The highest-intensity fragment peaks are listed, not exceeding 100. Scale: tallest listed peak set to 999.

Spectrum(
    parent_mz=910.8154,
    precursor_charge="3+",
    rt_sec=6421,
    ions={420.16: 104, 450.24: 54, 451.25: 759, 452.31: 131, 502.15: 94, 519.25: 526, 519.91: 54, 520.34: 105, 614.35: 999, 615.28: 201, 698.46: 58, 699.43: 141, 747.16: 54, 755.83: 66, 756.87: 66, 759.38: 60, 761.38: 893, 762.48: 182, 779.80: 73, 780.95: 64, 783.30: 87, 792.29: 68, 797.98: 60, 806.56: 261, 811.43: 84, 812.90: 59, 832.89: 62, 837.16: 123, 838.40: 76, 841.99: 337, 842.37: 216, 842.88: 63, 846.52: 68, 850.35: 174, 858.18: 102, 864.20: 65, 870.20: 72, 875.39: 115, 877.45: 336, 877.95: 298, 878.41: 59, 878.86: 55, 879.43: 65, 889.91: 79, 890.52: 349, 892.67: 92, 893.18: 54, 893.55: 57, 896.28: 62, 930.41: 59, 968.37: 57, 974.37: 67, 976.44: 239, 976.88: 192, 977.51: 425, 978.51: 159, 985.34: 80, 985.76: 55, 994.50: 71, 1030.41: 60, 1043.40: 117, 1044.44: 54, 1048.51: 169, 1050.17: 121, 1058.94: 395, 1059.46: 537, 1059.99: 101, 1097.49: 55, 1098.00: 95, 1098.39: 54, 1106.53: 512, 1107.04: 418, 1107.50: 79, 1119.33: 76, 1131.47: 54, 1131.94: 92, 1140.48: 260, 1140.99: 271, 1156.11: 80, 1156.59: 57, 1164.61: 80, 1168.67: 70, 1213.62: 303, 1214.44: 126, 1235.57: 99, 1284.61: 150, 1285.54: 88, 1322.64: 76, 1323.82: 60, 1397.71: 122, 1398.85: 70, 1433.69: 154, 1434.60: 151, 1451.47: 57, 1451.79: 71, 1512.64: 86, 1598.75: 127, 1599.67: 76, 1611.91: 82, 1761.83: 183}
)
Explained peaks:
451.25	y1
614.35	y2
761.38	y3
890.52	y4
977.51	y5
1048.51	y6
759.38	y11^2
1106.53	y18^2
1156.11	y19^2
420.16	b4
519.25	b5
930.41	b9
1043.40	b10
1213.62	b12
1284.61	b13
1397.71	b14
699.43	b14^2
1512.64	b15
756.87	b15^2
1611.91	b16
806.56	b16^2
841.99	b17^2
877.45	b18^2
985.34	b20^2
1059.46	b21^2
1140.99	b22^2
502.15	b5-NH3
832.89	b17-H2O^2
976.44	b20-H2O^2
1050.17	b21-H2O^2
452.31	y1 isotope
615.28	y2 isotope
762.48	y3 isotope
978.51	y5 isotope
1044.44	b10 isotope
1214.44	b12 isotope
1285.54	b13 isotope
1398.85	b14 isotope
Top hit: QAGYVPGEQIGLALDVAASEFYK(+304.21)
Probability correct: 0.99
Precursor error: +0.3 ppm
Cleavages seen: 15 of 22
Species: Streptomyces formicae
Order not fixed by the main ion series: Q1-Y4, P6-Q9, G11-L12

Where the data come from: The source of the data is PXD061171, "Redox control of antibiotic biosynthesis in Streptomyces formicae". In terms of species, the sample is from Streptomyces formicae. Experimental condition: material: whole-cell biomass; medium: SFM agar; time: 5 days growth. enzyme=trypsin. The measurements used Orbitrap Eclipse as the mass spectrometer and CID for fragmentation. MS2 resolution: low (0.5 m/z tolerance).